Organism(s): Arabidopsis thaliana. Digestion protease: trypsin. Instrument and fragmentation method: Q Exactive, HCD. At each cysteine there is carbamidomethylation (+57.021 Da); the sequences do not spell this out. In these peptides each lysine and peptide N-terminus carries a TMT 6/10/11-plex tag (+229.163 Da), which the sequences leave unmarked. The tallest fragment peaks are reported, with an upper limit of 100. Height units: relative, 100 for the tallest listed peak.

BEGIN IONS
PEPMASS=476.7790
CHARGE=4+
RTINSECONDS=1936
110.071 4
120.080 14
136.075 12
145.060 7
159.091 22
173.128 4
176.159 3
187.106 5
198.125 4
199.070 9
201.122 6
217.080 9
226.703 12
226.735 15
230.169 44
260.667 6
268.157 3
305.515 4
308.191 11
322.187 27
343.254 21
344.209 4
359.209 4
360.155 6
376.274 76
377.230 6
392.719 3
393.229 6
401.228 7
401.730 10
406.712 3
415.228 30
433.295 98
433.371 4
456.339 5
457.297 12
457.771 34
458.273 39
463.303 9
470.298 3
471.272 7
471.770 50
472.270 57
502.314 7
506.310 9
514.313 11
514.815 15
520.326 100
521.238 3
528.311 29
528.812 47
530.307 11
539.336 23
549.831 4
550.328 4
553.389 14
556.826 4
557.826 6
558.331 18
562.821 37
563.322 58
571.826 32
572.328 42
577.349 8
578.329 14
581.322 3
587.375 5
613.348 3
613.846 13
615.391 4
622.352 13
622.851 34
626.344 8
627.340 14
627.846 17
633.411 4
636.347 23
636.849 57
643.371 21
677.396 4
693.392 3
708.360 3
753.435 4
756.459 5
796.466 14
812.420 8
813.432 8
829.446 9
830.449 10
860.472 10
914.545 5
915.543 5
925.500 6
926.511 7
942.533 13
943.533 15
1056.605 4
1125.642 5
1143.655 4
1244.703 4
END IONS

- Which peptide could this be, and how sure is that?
  - RQEWLLSELSGK: almost certain

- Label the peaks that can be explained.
  376.274: y1 | 433.295: y2 | 520.326: y3 | 260.667: y3^2 | 633.411: y4 | 643.371: b3 | 322.187: b3^2 | 829.446: b4 | 415.228: b4^2 | 942.533: b5 | 471.770: b5^2 | 528.311: b6^2 | 571.826: b7^2 | 636.347: b8^2 | 502.314: y3-H2O | 615.391: y4-H2O | 1244.703: y9-NH3 | 622.851: y9-NH3^2 | 626.344: b3-NH3 | 812.420: b4-NH3 | 406.712: b4-NH3^2 | 925.500: b5-NH3 | 562.821: b7-H2O^2 | 627.340: b8-H2O^2 | 914.545: a5 | 472.270: p-H2O^4 | 145.060: internal SG | 173.128: internal LS-CO | 199.070: internal SE-H2O | 201.122: internal LS | 217.080: internal SE | 159.091: immonium W | 230.169: tag ion | 572.328: b7^2 isotope | 627.846: b8-H2O^2 isotope | 915.543: a5 isotope | 943.533: b5 isotope

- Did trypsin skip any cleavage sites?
  The number of missed sites is 1: after R1.

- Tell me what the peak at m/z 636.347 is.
  Ion: b8^2. m/z: 636.347. Corresponds to the first 8 residues (RQEWLLSE), charge 2+.

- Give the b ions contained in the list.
  b3, b4, b5, b6, b7 and b8.